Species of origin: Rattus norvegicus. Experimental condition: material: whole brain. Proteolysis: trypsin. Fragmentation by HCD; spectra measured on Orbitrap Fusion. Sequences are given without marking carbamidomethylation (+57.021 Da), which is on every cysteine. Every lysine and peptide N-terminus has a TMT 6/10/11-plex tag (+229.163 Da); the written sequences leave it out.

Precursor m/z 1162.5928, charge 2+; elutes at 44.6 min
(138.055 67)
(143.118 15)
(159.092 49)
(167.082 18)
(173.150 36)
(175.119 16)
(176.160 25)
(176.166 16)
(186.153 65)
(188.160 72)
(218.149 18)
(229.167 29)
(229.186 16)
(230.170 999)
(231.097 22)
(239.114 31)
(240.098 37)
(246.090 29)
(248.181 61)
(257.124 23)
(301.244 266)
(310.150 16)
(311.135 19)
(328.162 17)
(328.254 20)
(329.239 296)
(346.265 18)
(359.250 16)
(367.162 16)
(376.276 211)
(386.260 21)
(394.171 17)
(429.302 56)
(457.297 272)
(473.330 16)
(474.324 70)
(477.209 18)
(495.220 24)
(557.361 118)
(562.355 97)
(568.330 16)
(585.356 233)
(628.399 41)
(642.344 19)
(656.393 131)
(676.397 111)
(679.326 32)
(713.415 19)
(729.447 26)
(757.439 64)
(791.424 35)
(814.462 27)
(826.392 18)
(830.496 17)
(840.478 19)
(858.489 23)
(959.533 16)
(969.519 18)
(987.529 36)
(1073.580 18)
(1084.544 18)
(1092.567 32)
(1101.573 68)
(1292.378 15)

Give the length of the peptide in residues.
It has 16 residues.

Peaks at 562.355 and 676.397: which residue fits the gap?
Gap 114.042: asparagine (N), residue mass 114.043.

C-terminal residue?
Lysine (K)

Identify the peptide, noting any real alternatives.
VQQATTENMGLMDNWK
Match confidence: very high

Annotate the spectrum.
- 159.092: immonium W
- 230.170: cleaved tag
- 231.097: int(TE)
- 246.090: int(NM)
- 257.124: int(QQ)
- 301.244: a1
- 328.162: int(QQA)
- 329.239: b1
- 359.250: y1-NH3
- 376.276: y1
- 429.302: a2
- 457.297: b2
- 557.361: a3
- 562.355: y2
- 568.330: b3-NH3
- 585.356: b3
- 628.399: a4
- 656.393: b4
- 676.397: y3
- 729.447: a5
- 757.439: b5
- 791.424: y4
- 826.392: y12-NH3++
- 830.496: a6
- 840.478: b6-H2O
- 858.489: b6
- 959.533: a7
- 969.519: b7-H2O
- 987.529: b7
- 1073.580: a8
- 1084.544: b8-NH3
- 1092.567: y7
- 1101.573: b8